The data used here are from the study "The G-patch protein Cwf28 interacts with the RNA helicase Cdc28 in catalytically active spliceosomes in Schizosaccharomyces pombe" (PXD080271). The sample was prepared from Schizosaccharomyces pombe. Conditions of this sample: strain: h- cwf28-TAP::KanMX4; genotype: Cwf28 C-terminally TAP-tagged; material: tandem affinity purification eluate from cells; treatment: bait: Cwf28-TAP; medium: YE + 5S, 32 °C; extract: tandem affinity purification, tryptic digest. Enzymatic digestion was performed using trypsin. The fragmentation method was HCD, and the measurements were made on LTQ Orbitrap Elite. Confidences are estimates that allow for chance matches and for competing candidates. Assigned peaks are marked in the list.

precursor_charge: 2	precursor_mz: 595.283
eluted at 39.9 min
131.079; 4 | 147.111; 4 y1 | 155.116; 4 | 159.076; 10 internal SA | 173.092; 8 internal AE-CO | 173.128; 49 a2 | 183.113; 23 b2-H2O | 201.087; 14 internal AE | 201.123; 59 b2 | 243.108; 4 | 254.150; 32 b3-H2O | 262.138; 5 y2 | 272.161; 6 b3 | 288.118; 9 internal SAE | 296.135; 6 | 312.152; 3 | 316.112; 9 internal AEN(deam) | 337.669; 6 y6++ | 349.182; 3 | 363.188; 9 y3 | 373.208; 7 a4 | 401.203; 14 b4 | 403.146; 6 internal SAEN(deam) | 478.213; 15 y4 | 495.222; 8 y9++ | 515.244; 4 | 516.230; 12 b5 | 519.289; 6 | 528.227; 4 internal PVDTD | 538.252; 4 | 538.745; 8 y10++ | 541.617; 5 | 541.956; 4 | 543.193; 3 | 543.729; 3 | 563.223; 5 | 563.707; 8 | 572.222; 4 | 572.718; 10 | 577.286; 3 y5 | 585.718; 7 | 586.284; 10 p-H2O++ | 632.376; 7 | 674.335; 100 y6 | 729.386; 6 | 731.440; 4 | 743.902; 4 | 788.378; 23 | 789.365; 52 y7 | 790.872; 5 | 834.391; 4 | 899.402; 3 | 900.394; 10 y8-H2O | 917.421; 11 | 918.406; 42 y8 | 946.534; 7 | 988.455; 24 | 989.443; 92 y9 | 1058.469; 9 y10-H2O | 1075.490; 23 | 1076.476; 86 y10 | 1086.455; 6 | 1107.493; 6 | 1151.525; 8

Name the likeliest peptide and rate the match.
1. LSAEN(deam)PVDTDK (confidence 99%)

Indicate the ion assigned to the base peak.
The ion observed at m/z 674.335 is y6. It represents the last 6 residues (PVDTDK), charge 1+.

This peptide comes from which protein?
Pre-mRNA-splicing factor ATP-dependent RNA helicase-like protein cdc28 (cdc28, Q10752), residues 391 to 401.

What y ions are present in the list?
y1, y2, y3, y4, y5, y6, y7, y8, y9 and y10.

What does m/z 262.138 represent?
Peak at m/z 262.138, assigned y2: the last 2 residues (DK), charge 1+.